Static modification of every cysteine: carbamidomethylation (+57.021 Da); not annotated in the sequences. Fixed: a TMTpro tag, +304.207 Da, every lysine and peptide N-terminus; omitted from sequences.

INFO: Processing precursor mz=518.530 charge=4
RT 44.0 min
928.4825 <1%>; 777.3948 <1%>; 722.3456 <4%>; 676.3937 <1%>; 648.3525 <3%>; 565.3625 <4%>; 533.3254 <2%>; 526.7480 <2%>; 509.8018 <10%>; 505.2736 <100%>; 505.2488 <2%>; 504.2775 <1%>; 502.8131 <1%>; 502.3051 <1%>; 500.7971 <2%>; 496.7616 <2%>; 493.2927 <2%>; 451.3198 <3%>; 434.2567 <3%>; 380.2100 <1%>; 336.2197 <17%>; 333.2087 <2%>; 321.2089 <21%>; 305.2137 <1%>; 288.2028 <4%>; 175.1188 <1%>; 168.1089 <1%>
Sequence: EVDEQM(+15.99)LNVQNK - 90%
Theoretical neutral mass: 2070.0913 Da | Share of listed intensity explained: 9% | Backbone bonds with an ion: 6 of 11 | Precursor neutral mass: 2070.091 Da
Fragment assignments: 305.2137 -> tag ion | 434.2567 -> b1 | 451.3198 -> y1 | 533.3254 -> b2 | 565.3625 -> y2 | 648.3525 -> b3 | 676.3937 -> y3-NH3 | 777.3948 -> b4

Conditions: Taxon: Mus musculus. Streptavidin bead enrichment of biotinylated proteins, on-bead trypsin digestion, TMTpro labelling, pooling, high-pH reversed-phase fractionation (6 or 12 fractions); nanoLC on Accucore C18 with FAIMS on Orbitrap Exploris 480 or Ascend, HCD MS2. The sample: extract: streptavidin-enriched biotinylated proteins; fraction: fraction 2. Digestion: trypsin. Tandem mass spectra were obtained by HCD.